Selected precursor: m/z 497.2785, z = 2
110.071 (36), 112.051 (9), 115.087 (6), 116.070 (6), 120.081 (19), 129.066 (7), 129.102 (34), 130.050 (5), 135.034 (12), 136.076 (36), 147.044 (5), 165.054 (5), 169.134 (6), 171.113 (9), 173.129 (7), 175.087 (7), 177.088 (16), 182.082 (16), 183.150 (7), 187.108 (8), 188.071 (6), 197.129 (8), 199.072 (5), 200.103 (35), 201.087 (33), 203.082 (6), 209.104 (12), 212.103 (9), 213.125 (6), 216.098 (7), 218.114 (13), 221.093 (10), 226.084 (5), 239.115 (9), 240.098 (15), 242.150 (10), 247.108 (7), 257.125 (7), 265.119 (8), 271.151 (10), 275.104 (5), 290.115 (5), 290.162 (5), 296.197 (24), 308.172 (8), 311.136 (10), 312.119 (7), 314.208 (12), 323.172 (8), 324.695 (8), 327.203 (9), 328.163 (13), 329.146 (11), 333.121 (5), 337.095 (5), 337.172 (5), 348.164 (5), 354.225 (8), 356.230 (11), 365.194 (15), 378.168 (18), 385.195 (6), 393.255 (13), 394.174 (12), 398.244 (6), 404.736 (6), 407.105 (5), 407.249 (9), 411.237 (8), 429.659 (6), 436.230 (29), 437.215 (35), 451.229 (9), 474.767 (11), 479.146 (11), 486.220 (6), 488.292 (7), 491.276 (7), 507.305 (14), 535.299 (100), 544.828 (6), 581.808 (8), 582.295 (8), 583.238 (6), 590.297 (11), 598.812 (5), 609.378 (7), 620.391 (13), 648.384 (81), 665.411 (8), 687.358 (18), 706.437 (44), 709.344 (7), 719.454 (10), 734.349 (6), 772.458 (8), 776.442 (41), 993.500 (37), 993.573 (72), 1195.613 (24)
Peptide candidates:
  HAVQVIQQA (0.99)
Calculated monoisotopic mass: 992.5403 Da | Precursor error: +2.1 ppm | Intensity explained: 33%
Annotation: 110.071 -> imm. H; 200.103 -> y2-18; 201.087 -> y2-17; 209.104 -> b2; 218.114 -> y2; 290.162 -> b3-18; 308.172 -> b3; 324.695 -> b6(2+); 327.203 -> int(VQV); 328.163 -> y3-18; 329.146 -> y3-17; 436.230 -> b4; 507.305 -> a5; 535.299 -> b5; 620.391 -> a6; 648.384 -> b6; 776.442 -> b7

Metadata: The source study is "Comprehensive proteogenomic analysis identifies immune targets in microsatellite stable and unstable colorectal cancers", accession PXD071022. Sample: Homo sapiens. Recorded for this sample: material: primary tumor tissue (colon); clinical group: colorectal adenocarcinoma; extract: HLA class I peptides (W6/32 immunoprecipitation). No digest: the peptides were measured without adding a protease. The instrument used was Orbitrap Ascend.